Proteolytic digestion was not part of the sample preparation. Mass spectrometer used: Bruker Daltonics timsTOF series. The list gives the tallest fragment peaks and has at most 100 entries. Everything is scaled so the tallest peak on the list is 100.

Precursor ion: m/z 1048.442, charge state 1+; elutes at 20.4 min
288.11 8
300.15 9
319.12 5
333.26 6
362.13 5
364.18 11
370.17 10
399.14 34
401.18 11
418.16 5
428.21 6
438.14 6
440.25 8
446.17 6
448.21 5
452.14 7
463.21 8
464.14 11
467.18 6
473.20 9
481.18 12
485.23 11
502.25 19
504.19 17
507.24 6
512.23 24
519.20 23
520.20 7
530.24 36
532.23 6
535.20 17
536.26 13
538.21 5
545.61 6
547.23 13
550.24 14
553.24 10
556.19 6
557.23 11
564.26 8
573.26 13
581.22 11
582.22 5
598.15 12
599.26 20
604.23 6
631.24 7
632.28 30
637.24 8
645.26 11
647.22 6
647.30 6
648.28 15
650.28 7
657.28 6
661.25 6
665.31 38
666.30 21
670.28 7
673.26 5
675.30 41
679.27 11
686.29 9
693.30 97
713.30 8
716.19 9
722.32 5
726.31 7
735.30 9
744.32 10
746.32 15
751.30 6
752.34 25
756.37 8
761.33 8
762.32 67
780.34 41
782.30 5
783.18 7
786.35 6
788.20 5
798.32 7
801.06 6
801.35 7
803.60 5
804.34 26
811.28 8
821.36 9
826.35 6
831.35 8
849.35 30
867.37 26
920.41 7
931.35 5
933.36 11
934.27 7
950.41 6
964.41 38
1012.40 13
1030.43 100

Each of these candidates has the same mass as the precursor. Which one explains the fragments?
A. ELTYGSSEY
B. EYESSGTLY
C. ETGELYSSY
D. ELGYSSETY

Answer: C, ETGELYSSY. For the b and y ions, the match counts are 3 for A, 1 for B, 8 for C and 4 for D.

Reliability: 99%
Peak annotations: 1030.43 is precursor-H2O; 693.30 is b6; 762.32 is b7-H2O; 780.34 is b7; 675.30 is b6-H2O; 665.31 is a6; 530.24 is b5; 399.14 is b4-H2O; 632.28 is y5; 849.35 is b8-H2O; 867.37 is b8; 752.34 is a7; 512.23 is b5-H2O; 519.20 is y4; 666.30 is a6 iso1; 502.25 is a5; 364.18 is internal LYS; 300.15 is internal GEL; 761.33 is y6; 288.11 is b3; 463.21 is internal GELY; 520.20 is y4 iso1